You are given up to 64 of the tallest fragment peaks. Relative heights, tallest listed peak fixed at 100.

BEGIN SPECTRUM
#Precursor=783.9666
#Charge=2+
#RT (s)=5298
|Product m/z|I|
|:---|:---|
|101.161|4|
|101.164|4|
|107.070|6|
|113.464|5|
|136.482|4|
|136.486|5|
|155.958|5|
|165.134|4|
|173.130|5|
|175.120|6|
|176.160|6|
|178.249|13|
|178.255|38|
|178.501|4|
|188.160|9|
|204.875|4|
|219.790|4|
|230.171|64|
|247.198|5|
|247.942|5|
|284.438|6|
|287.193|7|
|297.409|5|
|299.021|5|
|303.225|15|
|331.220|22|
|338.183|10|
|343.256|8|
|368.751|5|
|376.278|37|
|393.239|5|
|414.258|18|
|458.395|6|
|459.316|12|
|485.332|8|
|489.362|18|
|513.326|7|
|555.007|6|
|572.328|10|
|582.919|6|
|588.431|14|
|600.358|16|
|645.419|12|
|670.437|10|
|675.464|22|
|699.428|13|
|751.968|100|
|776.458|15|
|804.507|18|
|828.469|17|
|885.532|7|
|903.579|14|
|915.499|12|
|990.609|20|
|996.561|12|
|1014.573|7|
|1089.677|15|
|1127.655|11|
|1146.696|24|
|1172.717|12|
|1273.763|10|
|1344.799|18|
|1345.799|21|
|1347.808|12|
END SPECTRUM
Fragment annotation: 376.278 = y1; 489.362 = y2; 588.431 = y3; 675.464 = y4; 804.507 = y5; 903.579 = y6; 990.609 = y7; 1089.677 = y8; 331.220 = b1; 1172.717 = y9-64; 414.258 = b2-64; 513.326 = b3-64; 600.358 = b4-64; 699.428 = b5-64; 828.469 = b6-64; 915.499 = b7-64; 1014.573 = b8-64; 1127.655 = b9-64; 303.225 = a1; 751.968 = parent-64^2+; 230.171 = cleaved tag
Candidate: (tmt)-TM(ox)VSVESVLK(tmt) (firm, 99%)
PTMs: a TMT 6/10/11-plex tag on the N-terminus, oxidation on M2 and a TMT 6/10/11-plex tag on K10
Formula: C63[13C]8H125N13[15N]2O21S
Precursor error: +5.2 ppm
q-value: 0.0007
Observed mass: 1565.919 Da
Cleavage: one end was not made by the enzyme

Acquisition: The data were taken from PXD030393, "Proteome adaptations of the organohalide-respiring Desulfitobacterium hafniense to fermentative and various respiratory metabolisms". Material from Desulfitobacterium hafniense DCB-2 was analysed. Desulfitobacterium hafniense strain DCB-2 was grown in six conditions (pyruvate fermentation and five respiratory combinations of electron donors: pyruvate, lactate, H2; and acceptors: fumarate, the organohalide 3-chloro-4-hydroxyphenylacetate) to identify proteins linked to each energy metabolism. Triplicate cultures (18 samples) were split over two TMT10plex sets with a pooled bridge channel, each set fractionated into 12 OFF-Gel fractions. Sample details: strain: DCB-2; material: cells; extract: OFF-Gel peptide fraction; fraction: 06. The protein sample was treated with trypsin for digestion. Data were collected with HCD fragmentation on Orbitrap Fusion Lumos.